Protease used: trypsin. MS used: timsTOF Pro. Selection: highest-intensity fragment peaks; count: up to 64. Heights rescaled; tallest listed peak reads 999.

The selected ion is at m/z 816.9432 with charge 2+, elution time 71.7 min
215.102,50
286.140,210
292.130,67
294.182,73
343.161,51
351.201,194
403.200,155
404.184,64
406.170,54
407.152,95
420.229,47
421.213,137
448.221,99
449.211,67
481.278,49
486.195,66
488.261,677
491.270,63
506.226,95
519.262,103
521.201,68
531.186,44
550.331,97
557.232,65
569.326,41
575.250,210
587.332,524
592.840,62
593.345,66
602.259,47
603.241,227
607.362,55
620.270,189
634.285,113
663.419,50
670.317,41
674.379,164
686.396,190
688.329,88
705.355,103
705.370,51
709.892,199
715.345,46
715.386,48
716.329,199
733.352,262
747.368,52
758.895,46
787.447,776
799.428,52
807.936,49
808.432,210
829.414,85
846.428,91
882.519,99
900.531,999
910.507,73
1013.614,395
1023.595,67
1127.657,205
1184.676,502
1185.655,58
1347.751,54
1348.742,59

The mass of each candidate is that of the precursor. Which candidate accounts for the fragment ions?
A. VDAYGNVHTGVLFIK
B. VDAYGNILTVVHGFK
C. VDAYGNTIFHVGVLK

Answer: B, VDAYGNILTVVHGFK. How many b and y ions does each candidate match? 12 for A, 21 for B and 12 for C.

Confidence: secure
Peak labels:
b2	215.102
b3	286.140
int(AYG)	292.130
y2	294.182
y3	351.201
int(AYGN)	406.170
int(YGNI)	448.221
b4	449.211
y4	488.261
b5	506.226
y5	587.332
y11++	592.840
y11++ isotope	593.345
b6-H2O	602.259
b6-NH3	603.241
b6	620.270
y12++	674.379
y6	686.396
a7	705.355
y13++	709.892
b7-H2O	715.345
b7-NH3	716.329
b7	733.352
y14-NH3++	758.895
y7	787.447
p-H2O++	807.936
p-NH3++	808.432
b8-NH3	829.414
b8	846.428
y8-H2O	882.519
y8	900.531
y9	1013.614
y10	1127.657
y11	1184.676
y12	1347.751